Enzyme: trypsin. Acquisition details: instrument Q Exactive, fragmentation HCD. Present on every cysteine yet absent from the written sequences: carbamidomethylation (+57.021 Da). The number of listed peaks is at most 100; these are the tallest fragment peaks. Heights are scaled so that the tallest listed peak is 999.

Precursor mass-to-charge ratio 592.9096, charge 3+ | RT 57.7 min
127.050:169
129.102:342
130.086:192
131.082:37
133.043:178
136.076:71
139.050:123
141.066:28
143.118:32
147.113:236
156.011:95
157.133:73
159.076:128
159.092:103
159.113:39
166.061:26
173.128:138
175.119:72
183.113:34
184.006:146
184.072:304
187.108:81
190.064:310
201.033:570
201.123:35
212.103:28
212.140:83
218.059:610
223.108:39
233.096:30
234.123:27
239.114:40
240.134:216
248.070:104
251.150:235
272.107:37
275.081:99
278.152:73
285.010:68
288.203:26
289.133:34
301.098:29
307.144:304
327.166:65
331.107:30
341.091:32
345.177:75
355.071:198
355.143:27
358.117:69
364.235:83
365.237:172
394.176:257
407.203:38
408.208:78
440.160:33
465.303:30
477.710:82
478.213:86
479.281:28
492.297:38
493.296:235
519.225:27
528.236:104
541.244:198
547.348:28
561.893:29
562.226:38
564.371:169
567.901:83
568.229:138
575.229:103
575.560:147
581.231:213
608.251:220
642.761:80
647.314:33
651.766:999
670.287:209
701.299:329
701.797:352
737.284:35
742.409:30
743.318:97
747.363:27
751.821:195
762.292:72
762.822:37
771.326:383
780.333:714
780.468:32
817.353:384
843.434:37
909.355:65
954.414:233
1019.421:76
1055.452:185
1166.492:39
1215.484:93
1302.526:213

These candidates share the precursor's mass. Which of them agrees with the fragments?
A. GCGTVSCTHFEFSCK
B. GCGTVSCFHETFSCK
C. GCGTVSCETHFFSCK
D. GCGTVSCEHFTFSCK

GCGTVSCTHFEFSCK, labeled A.

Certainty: 0.99
Explained peaks:
129.102: y1-H2O+
130.086: y1-NH3+
131.082: internal GT-CO
133.043: imm(C(cam))
141.066: internal GT-H2O
147.113: y1+
159.076: internal GT
159.113: internal VS-CO
173.128: internal TV-CO
183.113: internal TV-H2O
187.108: internal VS
190.064: a2+
201.123: internal TV
218.059: b2+
239.114: internal TH
248.070: internal SC
275.081: b3+
289.133: y2-H2O+
307.144: y2+
345.177: internal GTVS
358.117: b4-H2O+
394.176: y3+
477.710: y7++
478.213: y7++ M+1
519.225: y8-H2O++
528.236: y8++
541.244: y4+
562.226: b6+
608.251: y9++
642.761: y10-H2O++
651.766: y10++
670.287: y5+
701.299: y11++
701.797: y11++ M+1
751.821: y12++
771.326: y13-H2O++
780.333: y13++
817.353: y6+
954.414: y7+
1055.452: y8+
1215.484: y9+
1302.526: y10+